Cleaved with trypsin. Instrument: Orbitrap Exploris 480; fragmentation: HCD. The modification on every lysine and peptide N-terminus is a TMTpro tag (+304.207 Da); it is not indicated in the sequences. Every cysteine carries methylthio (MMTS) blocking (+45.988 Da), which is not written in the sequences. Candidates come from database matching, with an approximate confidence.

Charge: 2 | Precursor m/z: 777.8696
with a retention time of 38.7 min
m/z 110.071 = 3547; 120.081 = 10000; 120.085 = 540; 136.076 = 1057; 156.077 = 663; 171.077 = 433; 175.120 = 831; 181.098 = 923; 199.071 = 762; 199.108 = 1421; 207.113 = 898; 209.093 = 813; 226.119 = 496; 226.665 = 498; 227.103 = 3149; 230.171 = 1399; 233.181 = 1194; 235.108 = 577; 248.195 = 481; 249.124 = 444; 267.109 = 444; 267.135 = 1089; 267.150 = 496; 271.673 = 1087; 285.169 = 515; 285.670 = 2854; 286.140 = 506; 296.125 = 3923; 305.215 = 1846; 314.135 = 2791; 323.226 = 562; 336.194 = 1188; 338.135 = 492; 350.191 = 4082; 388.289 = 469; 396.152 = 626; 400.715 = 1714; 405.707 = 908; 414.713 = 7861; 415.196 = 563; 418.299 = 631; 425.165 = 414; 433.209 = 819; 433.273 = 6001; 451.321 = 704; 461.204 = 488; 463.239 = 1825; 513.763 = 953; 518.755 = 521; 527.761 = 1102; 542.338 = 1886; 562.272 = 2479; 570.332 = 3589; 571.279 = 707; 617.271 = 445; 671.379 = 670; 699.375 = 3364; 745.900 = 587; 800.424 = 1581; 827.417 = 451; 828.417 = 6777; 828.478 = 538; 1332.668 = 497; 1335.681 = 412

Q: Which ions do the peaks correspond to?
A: 267.135 (y2 +FT); 433.273 (b1 +Q); 570.332 (b2 +H); 699.375 (b3 +E); 828.417 (b4 +E); 463.239 (b5^2+ +P); 527.761 (b6^2+ +E); 571.279 (b7^2+ +S); 249.124 (y2-18); 518.755 (b6-18^2+); 562.272 (b7-18^2+); 542.338 (a2); 671.379 (a3); 800.424 (a4); 199.108 (internal EP-28); 207.113 (internal SF-28); 209.093 (internal EP-18); 227.103 (internal EP); 235.108 (internal SF); 267.109 (internal HE); 296.125 (internal PES-18); 314.135 (internal PES); 396.152 (internal HEE); 461.204 (internal PESF); 110.071 (imm(H)); 120.081 (imm(F)); 305.215 (cleaved tag)

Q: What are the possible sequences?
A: QHEEPESFFT
Confidence in the match: 0.99

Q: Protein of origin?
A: Protein SET (SET, Q01105), residues 195 to 204 (shared; other genes: 1).

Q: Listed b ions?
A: b1, b2, b3, b4, b5, b6 and b7.

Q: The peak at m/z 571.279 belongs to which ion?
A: The peak at m/z 571.279 belongs to b7^2+, i.e. the first 7 residues (QHEEPES), charge 2+.

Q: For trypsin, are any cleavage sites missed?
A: No missed cleavages.